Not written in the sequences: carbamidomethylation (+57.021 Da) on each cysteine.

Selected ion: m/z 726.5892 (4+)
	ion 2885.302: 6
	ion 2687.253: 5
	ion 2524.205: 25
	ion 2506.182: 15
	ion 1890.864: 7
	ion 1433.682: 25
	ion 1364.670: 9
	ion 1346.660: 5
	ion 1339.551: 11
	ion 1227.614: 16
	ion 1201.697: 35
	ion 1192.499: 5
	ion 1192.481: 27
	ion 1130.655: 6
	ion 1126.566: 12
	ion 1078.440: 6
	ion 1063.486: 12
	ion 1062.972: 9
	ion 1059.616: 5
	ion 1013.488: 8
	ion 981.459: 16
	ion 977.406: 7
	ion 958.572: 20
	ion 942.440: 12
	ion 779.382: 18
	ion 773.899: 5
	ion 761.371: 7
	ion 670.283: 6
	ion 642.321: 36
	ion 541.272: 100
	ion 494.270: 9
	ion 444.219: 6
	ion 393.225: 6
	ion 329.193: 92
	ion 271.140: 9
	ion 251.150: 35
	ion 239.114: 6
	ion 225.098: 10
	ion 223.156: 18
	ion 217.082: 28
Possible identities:
1) TDYPNRDDTNFLSHTLAYHTPDGPR, 99%
Modifications: none
Theoretical neutral mass: 2902.3270 Da
Mass error: +0.2 ppm
Intensity explained: 78%
Bonds covered: 16 of 24
Protein match: succinate dehydrogenase (sdhA, A0A060HMQ1)
Protein's organism: Nitrososphaera viennensis
Assignments:
	ion 2885.302: 6 <?>
	ion 2687.253: 5 <y23>
	ion 2524.205: 25 <y22>
	ion 2506.182: 15 <y22-H2O>
	ion 1890.864: 7 <b16>
	ion 1433.682: 25 <y13-H2O>
	ion 1364.670: 9 <y12>
	ion 1346.660: 5 <y12-H2O>
	ion 1339.551: 11 <b11>
	ion 1227.614: 16 <y11>
	ion 1201.697: 35 <?>
	ion 1192.499: 5 <?>
	ion 1192.481: 27 <b10>
	ion 1130.655: 6 <?>
	ion 1126.566: 12 <y10>
	ion 1078.440: 6 <b9>
	ion 1063.486: 12 <?>
	ion 1062.972: 9 <b18^2>
	ion 1059.616: 5 <?>
	ion 1013.488: 8 <y9>
	ion 981.459: 16 <b17^2>
	ion 977.406: 7 <b8>
	ion 958.572: 20 <?>
	ion 942.440: 12 <y8>
	ion 779.382: 18 <y7>
	ion 773.899: 5 <y14-H2O^2>
	ion 761.371: 7 <y7-H2O>
	ion 670.283: 6 <b11^2>
	ion 642.321: 36 <y6>
	ion 541.272: 100 <y5>
	ion 494.270: 9 <?>
	ion 444.219: 6 <y4>
	ion 393.225: 6 <?>
	ion 329.193: 92 <y3>
	ion 271.140: 9 <y5^2>
	ion 251.150: 35 <?>
	ion 239.114: 6 <int(HT)>
	ion 225.098: 10 <int(SH)>
	ion 223.156: 18 <?>
	ion 217.082: 28 <b2>

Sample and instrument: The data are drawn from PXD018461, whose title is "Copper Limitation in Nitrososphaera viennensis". The sample originates from Nitrososphaera viennensis EN76. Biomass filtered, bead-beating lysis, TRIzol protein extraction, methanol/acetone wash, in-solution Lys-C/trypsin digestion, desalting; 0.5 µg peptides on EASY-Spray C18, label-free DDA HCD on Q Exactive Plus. Sample conditions: strain: EN76; material: cells; treatment: copper limitation (TETA chelator); time: 13 days; extract: TRIzol protein extract. The digestion used trypsin. For these measurements the instrument was Q Exactive Plus. Fragments with a clear isotope pattern were recalculated as singly charged ions.